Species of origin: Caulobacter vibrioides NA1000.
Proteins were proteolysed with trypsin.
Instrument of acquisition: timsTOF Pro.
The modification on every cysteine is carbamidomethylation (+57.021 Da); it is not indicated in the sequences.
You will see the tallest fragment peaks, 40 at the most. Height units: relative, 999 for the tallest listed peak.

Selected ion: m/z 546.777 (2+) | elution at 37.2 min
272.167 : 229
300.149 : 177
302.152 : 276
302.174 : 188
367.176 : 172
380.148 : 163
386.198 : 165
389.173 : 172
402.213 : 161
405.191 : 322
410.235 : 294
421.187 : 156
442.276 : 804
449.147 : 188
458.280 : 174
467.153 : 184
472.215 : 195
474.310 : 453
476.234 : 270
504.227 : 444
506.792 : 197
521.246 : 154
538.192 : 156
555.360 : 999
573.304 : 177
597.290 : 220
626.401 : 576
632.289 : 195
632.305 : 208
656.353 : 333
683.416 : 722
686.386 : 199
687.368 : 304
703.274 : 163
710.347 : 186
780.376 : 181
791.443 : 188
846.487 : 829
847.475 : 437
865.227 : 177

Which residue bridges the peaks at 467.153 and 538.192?
Gap 71.039: alanine (A), residue mass 71.037.

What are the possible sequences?
1. DMYGALGIPR: confident

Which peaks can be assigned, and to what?
mz,ion
272.167,y2
442.276,y4
449.147,b4-H2O
467.153,b4
538.192,b5
555.360,y5
626.401,y6
683.416,y7
846.487,y8

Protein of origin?
FMN-binding nitroreductase family enzyme (CCNA_00327, A0A0H3C5M4), residues 95 to 104.

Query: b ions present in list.
b4 and b5.

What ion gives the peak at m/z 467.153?
mz=467.153; ion=b4; description=the first 4 residues (DMYG), charge 1+